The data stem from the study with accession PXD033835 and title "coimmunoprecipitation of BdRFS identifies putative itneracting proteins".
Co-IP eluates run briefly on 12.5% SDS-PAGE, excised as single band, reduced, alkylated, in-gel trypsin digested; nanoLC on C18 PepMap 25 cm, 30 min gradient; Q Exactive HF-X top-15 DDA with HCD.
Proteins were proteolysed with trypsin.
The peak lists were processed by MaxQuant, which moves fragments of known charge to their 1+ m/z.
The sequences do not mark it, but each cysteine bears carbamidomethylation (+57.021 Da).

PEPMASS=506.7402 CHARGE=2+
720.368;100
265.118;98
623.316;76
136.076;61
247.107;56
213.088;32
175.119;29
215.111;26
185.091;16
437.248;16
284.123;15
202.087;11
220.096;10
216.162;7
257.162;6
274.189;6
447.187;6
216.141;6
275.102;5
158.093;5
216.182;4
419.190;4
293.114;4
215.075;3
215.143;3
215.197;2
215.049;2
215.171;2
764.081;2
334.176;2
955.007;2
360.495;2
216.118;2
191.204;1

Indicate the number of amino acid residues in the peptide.
8 residues.

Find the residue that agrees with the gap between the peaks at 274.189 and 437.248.
Difference 163.059, in line with tyrosine (Y) (residue mass 163.063).

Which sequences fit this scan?
EYPDAYVR
Probability: 98%

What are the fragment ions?
175.119 y1; 274.189 y2; 437.248 y3; 623.316 y5; 720.368 y6; 293.114 b2; 158.093 y1-NH3; 257.162 y2-NH3; 275.102 b2-H2O; 265.118 a2; 185.091 int. PD-CO; 213.088 int. PD; 284.123 int. PDA; 334.176 int. AYV; 447.187 int. YPDA; 136.076 imm(Y)

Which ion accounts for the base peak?
The peak at m/z 720.368 comes from y6, that is, the last 6 residues (PDAYVR), charge 1+.